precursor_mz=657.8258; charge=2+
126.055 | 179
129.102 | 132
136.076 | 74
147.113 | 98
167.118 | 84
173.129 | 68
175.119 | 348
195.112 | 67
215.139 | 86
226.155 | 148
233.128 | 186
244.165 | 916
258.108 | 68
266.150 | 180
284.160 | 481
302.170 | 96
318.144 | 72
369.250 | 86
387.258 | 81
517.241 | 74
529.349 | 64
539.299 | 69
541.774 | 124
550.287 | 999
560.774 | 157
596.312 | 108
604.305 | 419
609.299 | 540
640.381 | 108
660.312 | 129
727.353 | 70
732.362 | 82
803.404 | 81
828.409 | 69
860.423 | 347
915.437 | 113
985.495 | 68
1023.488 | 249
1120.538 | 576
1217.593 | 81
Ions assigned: immonium Y at 136.076, a2 at 167.118, y1 at 175.119, b2 at 195.112, int(PYG) at 318.144, int(PYGAQ) at 517.241, y11^2+ at 560.774, y6 at 604.305, y12^2+ at 609.299, y7 at 732.362, y8 at 803.404, y9 at 860.423, y10 at 1023.488, y11 at 1120.538, y12 at 1217.593
Rank 1: PPPYGAQPSSSAR
Estimated probability: 0.99
Precursor error: +0.5 ppm | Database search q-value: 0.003 | Peptide ends: one end was not made by the enzyme

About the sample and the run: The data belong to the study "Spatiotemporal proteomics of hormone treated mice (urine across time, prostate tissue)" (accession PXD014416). Organism(s): Mus musculus. Recorded for this sample: material: prostate; treatment: untreated; time: 8 weeks. The proteins were cleaved with trypsin. How were the spectra acquired? On Q Exactive, using HCD.